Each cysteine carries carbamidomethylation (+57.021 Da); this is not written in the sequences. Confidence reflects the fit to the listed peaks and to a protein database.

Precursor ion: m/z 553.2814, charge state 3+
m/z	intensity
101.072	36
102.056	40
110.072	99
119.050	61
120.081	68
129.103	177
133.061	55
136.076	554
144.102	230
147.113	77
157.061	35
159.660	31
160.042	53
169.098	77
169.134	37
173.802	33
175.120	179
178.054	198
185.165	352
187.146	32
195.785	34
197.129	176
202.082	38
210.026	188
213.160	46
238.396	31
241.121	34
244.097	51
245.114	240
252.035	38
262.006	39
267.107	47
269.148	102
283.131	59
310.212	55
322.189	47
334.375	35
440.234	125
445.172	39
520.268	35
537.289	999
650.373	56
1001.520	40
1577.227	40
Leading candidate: LVNSNESTYIPAGHR, very likely, 90%
Mods: none; Error: +0.2 ppm; Order taken from the database: L1-V2, N3-E6, S7-Y9, A12-H14
Peak identities:
* 175.120 = y1
* 440.234 = y4
* 537.289 = y5
* 269.148 = y5++
* 650.373 = y6
* 1001.520 = y9
* 213.160 = b2
* 520.268 = y5-NH3
* 185.165 = a2
* 169.098 = int(PA)
* 202.082 = int(NS)
* 102.056 = imm E
* 110.072 = imm H
* 136.076 = imm Y

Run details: The proteins had been digested by trypsin. Instrument | Orbitrap Fusion. Fragment peaks have been charge-reduced to 1+ wherever their charge could be determined.